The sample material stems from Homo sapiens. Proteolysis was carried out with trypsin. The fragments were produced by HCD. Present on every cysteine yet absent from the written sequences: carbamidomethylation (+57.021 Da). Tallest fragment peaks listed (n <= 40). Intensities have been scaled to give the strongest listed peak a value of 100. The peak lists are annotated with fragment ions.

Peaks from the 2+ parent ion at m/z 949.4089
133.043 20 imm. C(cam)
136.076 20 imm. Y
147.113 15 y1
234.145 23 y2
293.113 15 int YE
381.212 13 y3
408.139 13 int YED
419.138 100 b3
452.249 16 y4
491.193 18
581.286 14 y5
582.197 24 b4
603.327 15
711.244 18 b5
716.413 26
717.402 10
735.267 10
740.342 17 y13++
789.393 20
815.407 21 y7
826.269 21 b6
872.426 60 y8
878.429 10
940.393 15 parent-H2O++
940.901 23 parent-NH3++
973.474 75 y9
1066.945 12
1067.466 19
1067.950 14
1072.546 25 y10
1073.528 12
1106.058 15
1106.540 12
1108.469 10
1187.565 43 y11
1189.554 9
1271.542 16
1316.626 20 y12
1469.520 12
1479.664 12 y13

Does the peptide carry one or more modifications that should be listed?
Yes, cyclisation to pyroglutamate on the N-terminus.

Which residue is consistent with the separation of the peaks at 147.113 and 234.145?
The spacing of 87.032 matches serine (S), whose residue mass is 87.032.

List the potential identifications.
[Gln->pyro-Glu]-QFCYEDVTGPHEAFSK
Estimated confidence: 99%

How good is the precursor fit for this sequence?
Theoretical m/z = 949.4067, thus error = +2.3 ppm.

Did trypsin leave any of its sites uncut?
No, none.

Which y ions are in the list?
y1, y2, y3, y4, y5, y7, y8, y9, y10, y11, y12 and y13.